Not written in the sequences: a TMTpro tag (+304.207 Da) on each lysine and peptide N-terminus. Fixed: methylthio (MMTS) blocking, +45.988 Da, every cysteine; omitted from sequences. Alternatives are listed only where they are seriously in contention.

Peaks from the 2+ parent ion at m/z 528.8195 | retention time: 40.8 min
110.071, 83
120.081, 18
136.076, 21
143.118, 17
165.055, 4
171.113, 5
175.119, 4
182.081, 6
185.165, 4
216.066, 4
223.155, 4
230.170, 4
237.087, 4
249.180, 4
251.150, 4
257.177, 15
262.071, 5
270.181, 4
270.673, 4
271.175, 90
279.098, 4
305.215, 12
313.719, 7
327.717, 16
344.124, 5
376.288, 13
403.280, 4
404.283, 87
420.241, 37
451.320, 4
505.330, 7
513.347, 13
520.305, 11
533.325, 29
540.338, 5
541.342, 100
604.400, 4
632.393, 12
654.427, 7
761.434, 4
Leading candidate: VHLVGID (prob. 55%)
Observed mass: 1055.624 Da
Assignments: 404.28 = b(1), 541.34 = b(2), 654.43 = b(3), 376.29 = a(1), 513.35 = a(2), 520.31 = precursor-17^2, 143.12 = GI-28 internal, 171.11 = GI internal, 223.16 = HL-28 internal, 251.15 = HL internal, 270.18 = LVG internal, 110.07 = imm(H), 305.22 = whole tag

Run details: Sample: Homo sapiens. Conditions of this sample: strain: LNCaP; material: nuclear lysate. For digestion, trypsin was used. The fragmentation method was HCD, and the measurements were made on Orbitrap Exploris 480.